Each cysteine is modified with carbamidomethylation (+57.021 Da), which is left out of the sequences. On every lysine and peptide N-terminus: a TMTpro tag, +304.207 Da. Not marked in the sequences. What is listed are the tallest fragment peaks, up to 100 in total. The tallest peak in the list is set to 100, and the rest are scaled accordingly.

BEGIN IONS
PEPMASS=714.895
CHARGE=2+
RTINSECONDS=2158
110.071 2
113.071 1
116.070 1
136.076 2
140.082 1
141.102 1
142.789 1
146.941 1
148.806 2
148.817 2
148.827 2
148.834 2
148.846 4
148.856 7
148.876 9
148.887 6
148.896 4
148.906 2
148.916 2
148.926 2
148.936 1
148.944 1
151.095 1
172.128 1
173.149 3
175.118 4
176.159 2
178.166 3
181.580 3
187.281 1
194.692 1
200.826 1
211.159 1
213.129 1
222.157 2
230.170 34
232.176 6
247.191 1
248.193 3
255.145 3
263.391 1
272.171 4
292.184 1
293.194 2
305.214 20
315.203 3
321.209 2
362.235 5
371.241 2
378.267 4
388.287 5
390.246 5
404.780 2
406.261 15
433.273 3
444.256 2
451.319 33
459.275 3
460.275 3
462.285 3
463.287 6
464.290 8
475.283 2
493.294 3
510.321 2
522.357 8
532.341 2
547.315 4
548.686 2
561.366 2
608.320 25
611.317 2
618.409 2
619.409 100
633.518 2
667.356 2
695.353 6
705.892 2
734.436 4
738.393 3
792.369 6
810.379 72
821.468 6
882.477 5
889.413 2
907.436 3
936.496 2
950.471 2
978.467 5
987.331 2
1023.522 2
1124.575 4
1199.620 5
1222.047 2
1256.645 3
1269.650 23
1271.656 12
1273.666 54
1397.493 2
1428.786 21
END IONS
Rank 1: TSDSDPAK
Confidence: 99%
Share of listed intensity explained: 51%
Backbone bonds with an ion: 7 of 7
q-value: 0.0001
From protein: Small ribosomal subunit protein mS29 (Dap3, Q9ER88)
Position in protein: 44-51
Fragment annotation: 619.409 = y3 | 810.379 = b5 | 451.319 = y1 | 608.320 = b3 | 1428.786 = p | 305.214 = intact tag | 406.261 = b1 | 522.357 = y2 | 792.369 = b5-H2O | 821.468 = y5 | 695.353 = b4 | 978.467 = b7 | 378.267 = a1 | 734.436 = y4 | 907.436 = b6 | 493.294 = b2 | 936.496 = y6 | 667.356 = a4 | 475.283 = b2-H2O | 950.471 = a7 | 705.892 = p-H2O²⁺ | 889.413 = b6-H2O | 1023.522 = y7

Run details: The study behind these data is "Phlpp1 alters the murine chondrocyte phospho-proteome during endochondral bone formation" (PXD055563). The sample derives from Mus musculus. Sample conditions: material: chondrocytes; extract: total protein (unenriched); fraction: 07. Protease: trypsin. Run on Orbitrap Fusion Lumos.